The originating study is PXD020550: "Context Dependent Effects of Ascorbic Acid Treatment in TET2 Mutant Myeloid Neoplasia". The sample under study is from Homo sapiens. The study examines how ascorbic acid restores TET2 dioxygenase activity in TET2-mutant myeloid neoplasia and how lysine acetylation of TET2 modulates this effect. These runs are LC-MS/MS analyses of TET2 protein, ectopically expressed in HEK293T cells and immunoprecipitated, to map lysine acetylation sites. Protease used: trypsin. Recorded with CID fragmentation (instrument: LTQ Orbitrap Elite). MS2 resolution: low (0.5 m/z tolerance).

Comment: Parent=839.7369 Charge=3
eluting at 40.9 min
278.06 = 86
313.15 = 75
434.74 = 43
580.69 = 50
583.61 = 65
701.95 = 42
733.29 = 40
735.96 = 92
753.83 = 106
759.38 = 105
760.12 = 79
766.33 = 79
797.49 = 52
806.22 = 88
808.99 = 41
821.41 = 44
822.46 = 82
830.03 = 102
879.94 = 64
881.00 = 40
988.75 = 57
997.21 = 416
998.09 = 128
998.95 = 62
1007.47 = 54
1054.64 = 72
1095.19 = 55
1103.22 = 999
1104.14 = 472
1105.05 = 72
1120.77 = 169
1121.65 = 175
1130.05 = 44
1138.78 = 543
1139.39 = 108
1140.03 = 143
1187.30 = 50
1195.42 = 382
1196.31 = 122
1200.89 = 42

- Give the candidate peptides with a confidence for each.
  KLAPDAYNNQIEYEHRAPECR
How sure: 99%

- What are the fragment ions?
  m/z 278.06: y2
m/z 313.15: b3
m/z 434.74: y7^2
m/z 580.69: y9^2
m/z 701.95: y11^2
m/z 735.96: y18^3
m/z 759.38: b7
m/z 879.94: y14^2
m/z 997.21: y8 or y16^2
m/z 1007.47: b17^2
m/z 1054.64: y17^2
m/z 1103.22: y18^2
m/z 1120.77: b19^2
m/z 1138.78: y19^2
m/z 1195.42: y20^2

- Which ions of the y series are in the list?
  y2, y7, y9, y11, y14, y17, y18, y19 and y20.